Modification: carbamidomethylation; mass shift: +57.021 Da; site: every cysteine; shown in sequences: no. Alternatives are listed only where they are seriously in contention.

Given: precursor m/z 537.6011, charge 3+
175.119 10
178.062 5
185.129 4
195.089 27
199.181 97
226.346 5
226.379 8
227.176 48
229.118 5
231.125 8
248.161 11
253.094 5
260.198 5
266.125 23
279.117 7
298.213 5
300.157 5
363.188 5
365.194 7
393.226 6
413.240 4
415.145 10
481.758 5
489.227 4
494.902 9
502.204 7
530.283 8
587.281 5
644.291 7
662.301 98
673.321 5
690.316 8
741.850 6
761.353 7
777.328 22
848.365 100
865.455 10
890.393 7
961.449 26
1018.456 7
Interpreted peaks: 175.119 = y_1 | 393.226 = y_3 | 530.283 = y_4 | 690.316 = y_5 | 761.353 = y_6 | 890.393 = y_7 | 1018.456 = y_8 | 673.321 = y_11++ | 741.850 = y_12++ | 494.902 = y_12+++
Potential peptides:
* KHDLVQEACHFAR (0.90)
Elemental formula: C69H107N23O20S | Calculated monoisotopic mass: 1609.7783 Da | Mass error: +1.9 ppm | Species: Homo sapiens | Observed mass: 1609.781 Da | Order not shown by the fragments: D3-V5, F11-A12
Likely also present: ILADPSDDTK/2 at m/z 537.77, with 227.176 = b_2 | 248.161 = y_2 | 298.213 = b_3 | 363.188 = y_3 | 413.240 = b_4 | 662.301 = y_6 | 777.328 = y_7 | 848.365 = y_8 | 961.449 = y_9

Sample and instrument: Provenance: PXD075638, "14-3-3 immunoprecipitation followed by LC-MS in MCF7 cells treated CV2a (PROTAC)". Sample organism: Homo sapiens. The sample: strain: MCF7; material: cells; extract: pan-14-3-3 immunoprecipitation. The digesting enzyme was trypsin. Instrument: Orbitrap Exploris 480; fragmentation: HCD.